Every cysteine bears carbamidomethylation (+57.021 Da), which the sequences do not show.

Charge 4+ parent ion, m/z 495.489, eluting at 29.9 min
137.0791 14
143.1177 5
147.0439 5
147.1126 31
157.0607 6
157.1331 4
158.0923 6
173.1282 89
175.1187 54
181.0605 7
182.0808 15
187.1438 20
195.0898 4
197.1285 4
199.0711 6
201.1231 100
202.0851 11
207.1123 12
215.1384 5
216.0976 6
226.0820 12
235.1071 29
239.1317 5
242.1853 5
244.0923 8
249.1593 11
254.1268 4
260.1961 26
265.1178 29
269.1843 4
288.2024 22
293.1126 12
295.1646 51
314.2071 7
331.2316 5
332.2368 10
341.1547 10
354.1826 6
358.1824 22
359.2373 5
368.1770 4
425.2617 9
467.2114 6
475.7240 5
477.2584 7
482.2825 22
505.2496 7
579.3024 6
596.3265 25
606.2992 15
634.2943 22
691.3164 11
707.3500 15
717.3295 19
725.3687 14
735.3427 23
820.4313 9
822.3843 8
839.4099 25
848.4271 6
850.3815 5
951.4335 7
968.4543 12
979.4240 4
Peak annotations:
175.1187	y(1) +R
288.2024	y(2) +I
425.2617	y(3) +H
482.2825	y(4) +G
596.3265	y(5) +N
725.3687	y(6) +E
839.4099	y(7) +N
968.4543	y(8) +E
202.0851	b(2) +SN
358.1824	b(3) +R
505.2496	b(4) +F
634.2943	b(5) +Q(+0.98)
735.3427	b(6) +T
368.1770	b(6)²⁺
848.4271	b(7) +L
158.0923	y(1)-NH3
579.3024	y(5)-NH3
354.1826	y(6)-H2O²⁺
822.3843	y(7)-NH3
951.4335	y(8)-NH3
475.7240	y(8)-H2O²⁺
341.1547	b(3)-NH3
717.3295	b(6)-H2O
477.2584	a(4)
606.2992	a(5)
707.3500	a(6)
820.4313	a(7)
Proposed sequence: SNRFQ(+0.98)TLYENENGHIR
Posterior probability: 95%
Close rivals: n/a
Calculated monoisotopic mass: 1977.9293 Da; Backbone bonds with an ion: 14 of 15; Measured neutral mass: 1977.927 Da; Order not shown by the fragments: S1-N2

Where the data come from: The proteins had been digested by trypsin. Spectra were acquired by HCD fragmentation.